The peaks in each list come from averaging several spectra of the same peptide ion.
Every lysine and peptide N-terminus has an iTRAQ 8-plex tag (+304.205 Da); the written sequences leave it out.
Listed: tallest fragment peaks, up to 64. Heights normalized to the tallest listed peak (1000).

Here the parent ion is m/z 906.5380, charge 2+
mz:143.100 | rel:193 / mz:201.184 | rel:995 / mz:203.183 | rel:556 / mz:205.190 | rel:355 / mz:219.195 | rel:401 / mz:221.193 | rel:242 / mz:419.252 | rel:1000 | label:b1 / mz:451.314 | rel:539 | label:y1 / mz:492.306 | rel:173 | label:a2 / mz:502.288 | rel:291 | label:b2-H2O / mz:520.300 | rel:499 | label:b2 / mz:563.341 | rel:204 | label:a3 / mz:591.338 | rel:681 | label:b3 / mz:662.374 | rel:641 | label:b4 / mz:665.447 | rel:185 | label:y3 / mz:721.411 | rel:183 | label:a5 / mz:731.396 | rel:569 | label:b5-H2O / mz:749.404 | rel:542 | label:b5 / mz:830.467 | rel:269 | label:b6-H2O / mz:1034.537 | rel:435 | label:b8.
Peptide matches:
1) NTAASVGEITLK, probability 0.99
Modified residues: only the fixed ones | Chemical formula: C65[13C]14H138N20[15N]2O25 | Matched intensity: 69% | Bond coverage: 8 of 11

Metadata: This sample is of Arabidopsis thaliana origin. The method of fragmentation was HCD.